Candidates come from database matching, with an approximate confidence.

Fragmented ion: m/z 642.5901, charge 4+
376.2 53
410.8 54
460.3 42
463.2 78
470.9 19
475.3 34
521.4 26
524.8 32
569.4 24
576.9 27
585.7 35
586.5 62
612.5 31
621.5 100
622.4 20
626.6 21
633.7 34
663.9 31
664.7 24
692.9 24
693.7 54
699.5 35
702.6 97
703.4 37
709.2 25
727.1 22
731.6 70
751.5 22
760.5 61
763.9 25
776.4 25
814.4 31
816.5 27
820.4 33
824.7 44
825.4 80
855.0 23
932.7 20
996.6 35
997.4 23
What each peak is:
376.2,y1
463.2,y2
470.9,y6(2+)
521.4,y7(2+)
760.5,y11(2+)
825.4,y12(2+)
692.9,y16(3+)
820.4,b7
410.8,b7(2+)
460.3,b8(2+)
524.8,b9(2+)
663.9,b11(2+)
699.5,b12(2+)
763.9,b13(2+)
814.4,b14(2+)
932.7,b16(2+)
996.6,b17(2+)
751.5,y11-H2O(2+)
855.0,b15-H2O(2+)
621.5,b5 or y9(2+)
702.6,b18(3+) or y10(2+)
Putative peptide: HQILEQAVEDYAETVHQLSK[TMT6plex] [almost certain]
Formula: C110[13C]4H180N29[15N]O37 | Theoretical neutral mass: 2566.3230 Da | Precursor mass error: +3.2 ppm | Matched intensity: 59% | Cleavages seen: 12 of 19 | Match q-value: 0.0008 | From protein: Spectrin beta chain, non-erythrocytic 1 (SPTBN1, Q01082) | Neutral mass: 2566.331 Da | Residues whose order the peaks leave open: H1-L4, E5-A7, D10-Y11, V15-H16

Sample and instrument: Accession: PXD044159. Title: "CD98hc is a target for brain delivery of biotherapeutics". Species sampled: Homo sapiens. Cleaved with trypsin. Acquisition: CID on Orbitrap Fusion. Fragment tolerance: 0.5 m/z.